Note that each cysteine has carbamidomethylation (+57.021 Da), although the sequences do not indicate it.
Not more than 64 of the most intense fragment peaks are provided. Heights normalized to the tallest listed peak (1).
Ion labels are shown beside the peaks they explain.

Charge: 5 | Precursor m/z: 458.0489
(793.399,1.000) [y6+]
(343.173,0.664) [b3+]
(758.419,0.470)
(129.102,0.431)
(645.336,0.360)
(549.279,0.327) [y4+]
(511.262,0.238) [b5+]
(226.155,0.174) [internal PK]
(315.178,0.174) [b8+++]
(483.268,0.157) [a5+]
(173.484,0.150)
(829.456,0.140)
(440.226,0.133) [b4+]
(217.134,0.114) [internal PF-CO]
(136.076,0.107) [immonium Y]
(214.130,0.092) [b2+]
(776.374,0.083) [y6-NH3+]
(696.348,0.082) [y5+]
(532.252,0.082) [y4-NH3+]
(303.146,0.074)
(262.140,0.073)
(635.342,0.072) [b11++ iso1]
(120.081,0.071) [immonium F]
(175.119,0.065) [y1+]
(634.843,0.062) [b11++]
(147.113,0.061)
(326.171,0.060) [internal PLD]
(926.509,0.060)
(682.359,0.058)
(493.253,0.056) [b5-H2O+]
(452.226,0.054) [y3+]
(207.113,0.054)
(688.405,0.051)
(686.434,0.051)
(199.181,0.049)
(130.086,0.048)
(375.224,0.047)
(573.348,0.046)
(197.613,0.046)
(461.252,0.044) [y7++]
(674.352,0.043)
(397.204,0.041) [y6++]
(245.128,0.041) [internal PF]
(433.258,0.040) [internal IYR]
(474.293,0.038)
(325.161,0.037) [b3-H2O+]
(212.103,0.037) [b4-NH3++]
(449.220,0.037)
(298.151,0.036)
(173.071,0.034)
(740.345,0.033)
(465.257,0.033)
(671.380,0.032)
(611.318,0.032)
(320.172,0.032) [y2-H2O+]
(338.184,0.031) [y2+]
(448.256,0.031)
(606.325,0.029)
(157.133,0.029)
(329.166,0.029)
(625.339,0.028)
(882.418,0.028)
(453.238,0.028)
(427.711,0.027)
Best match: RGEPAIYRPLDPKPFPNYR 99%
Modifications: none
Theoretical neutral mass: 2285.2069 Da
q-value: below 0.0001
Protein match: Double-stranded RNA-binding protein Staufen homolog 2 (STAU2, Q9NUL3)
Residues: 107-125
Protein's organism: Homo sapiens
Neutral mass: 2285.208 Da
Residues the ladder does not order: R1-G2, I6-R8, P9-D11

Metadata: Material from Homo sapiens was analysed. The study asks how the antiviral kinase PKR changes host glucose metabolism, and proposes that it phosphorylates and inhibits ribose 5-phosphate isomerase A (RPIA). In this proteomics part, split-Venus-tagged RPIA was co-expressed in PKR-suppressed HEK293 cells with either wild-type PKR or kinase-dead PKR (K296R). Complexes were captured by GFP-Trap to map phosphorylated residues. Protein cleavage by trypsin. The experiment used Orbitrap Fusion as its mass spectrometer.